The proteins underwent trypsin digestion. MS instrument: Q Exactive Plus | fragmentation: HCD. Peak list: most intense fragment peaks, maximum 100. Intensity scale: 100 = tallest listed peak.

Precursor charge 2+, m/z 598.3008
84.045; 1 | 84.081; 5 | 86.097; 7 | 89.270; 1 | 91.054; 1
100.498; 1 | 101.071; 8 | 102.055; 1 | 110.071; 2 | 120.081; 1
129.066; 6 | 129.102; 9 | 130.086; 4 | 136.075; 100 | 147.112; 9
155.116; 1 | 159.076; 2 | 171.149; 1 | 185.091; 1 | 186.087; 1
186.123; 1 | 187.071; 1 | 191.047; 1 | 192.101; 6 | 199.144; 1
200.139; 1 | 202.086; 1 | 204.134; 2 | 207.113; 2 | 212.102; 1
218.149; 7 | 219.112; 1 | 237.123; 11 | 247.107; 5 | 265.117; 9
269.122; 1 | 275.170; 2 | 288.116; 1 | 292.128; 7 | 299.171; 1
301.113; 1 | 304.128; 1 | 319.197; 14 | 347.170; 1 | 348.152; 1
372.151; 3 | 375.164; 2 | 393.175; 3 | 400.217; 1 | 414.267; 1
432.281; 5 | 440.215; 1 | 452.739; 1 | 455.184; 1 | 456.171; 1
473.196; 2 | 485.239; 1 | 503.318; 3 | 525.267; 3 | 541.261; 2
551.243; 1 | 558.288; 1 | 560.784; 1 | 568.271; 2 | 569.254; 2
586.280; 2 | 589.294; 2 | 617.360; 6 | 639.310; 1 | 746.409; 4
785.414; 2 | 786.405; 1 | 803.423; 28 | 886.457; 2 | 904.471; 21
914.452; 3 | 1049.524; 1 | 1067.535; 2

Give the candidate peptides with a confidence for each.
GAYTGENALTAK (prob. 99%)

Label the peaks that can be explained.
* 84.045 = imm. E-H2O
* 84.081 = imm. K-NH3
* 86.097 = imm. L/I
* 101.071 = a2
* 102.055 = imm. E
* 129.066 = b2
* 129.102 = y1-H2O
* 130.086 = y1-NH3
* 136.075 = imm. Y
* 147.112 = y1
* 159.076 = TG internal
* 186.087 = NA internal
* 187.071 = GE internal
* 200.139 = y2-H2O
* 218.149 = y2
* 237.123 = YT-CO internal
* 247.107 = YT-H2O internal
* 265.117 = YT internal
* 288.116 = TGE internal
* 292.128 = b3
* 299.171 = NAL internal
* 301.113 = GEN internal
* 319.197 = y3
* 372.151 = GENA internal
* 375.164 = b4-H2O
* 393.175 = b4
* 400.217 = NALT internal
* 414.267 = y4-H2O
* 432.281 = y4
* 452.739 = y9(2+)
* 503.318 = y5
* 525.267 = y10-H2O(2+)
* 560.784 = y11-H2O(2+)
* 589.294 = prec-H2O(2+)
* 617.360 = y6
* 746.409 = y7
* 785.414 = y8-H2O
* 786.405 = y8-NH3
* 803.423 = y8
* 886.457 = y9-H2O
* 904.471 = y9
* 1049.524 = y10-H2O
* 1067.535 = y10

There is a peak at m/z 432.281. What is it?
For m/z 432.281, the assignment is y4: the last 4 residues (LTAK), charge 1+.

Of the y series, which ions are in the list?
y1, y2, y3, y4, y5, y6, y7, y8, y9 and y10.

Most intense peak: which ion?
For m/z 136.075, the assignment is imm. Y: the immonium ion of tyrosine.